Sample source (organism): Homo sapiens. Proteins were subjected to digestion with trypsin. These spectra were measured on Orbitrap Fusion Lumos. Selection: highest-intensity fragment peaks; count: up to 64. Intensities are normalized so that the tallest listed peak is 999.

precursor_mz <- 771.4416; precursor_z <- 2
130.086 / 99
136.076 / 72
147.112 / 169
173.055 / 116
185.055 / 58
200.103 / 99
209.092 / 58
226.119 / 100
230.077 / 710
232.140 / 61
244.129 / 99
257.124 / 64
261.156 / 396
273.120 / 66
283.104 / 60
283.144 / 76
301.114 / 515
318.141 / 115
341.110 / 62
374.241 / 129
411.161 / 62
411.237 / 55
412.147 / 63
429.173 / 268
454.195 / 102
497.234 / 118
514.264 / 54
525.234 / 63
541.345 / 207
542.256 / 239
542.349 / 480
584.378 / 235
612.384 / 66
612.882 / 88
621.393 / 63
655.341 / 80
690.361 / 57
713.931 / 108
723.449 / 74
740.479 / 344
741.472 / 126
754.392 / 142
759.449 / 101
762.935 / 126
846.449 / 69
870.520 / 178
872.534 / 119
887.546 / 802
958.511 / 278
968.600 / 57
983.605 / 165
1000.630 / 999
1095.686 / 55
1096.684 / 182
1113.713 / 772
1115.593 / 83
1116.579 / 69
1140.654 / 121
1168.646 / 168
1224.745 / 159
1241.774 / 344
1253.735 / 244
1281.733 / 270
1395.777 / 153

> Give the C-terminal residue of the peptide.
K, that is, lysine.

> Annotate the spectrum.
y1 +K (147.112), y2 +N (261.156), y3 +L (374.241), y5 +PL (584.378), y6 +R (740.479), y7 +F (887.546), y8 +L (1000.630), y9 +L (1113.713), y10 +Q (1241.774), y10^2 (621.393), y13^2 +GGA (713.931), b2 +DG (173.055), b3 +G (230.077), b4 +A (301.114), b5 +Q (429.173), b6 +L (542.256), b7 +L (655.341), b9 +FR (958.511), b11 +PL (1168.646), b12 +L (1281.733), b13 +N (1395.777), y1-NH3 (130.086), y2-NH3 (244.129), y6-NH3 (723.449), y7-NH3 (870.520), y8-NH3 (983.605), y9-NH3 (1096.684), y10-NH3 (1224.745), y10-NH3^2 (612.882), b4-H2O (283.104), b5-H2O (411.161), b5-NH3 (412.147), b6-NH3 (525.234), a4 (273.120), a6 (514.264), a11 (1140.654), a12 (1253.735), p-NH3^2 (762.935), internal AQ (200.103), internal GAQ (257.124)

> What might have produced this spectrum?
DGGAQLLFRPLLNK - very high, 99%

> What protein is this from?
Anoctamin-10 (ANO10, Q9NW15), residues 45 to 58.